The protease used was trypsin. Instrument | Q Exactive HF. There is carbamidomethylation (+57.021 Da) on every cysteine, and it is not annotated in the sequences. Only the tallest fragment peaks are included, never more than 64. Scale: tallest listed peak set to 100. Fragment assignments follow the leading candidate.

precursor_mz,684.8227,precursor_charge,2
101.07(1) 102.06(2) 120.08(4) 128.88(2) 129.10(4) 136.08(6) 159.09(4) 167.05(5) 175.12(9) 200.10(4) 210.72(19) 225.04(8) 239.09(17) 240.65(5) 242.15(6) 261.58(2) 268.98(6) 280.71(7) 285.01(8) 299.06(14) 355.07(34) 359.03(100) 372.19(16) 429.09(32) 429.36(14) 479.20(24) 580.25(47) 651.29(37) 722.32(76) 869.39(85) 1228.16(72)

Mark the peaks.
175.12 is y1, 479.20 is y4, 580.25 is y5, 651.29 is y6, 722.32 is y7, 869.39 is y8, 372.19 is b3, 242.15 is internal-LQ, 101.07 is imm(Q), 120.08 is imm(F)

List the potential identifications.
(pyro)-QFLQFAATGCSR 0.99

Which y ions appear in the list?
y1, y4, y5, y6, y7 and y8.

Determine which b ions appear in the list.
b3.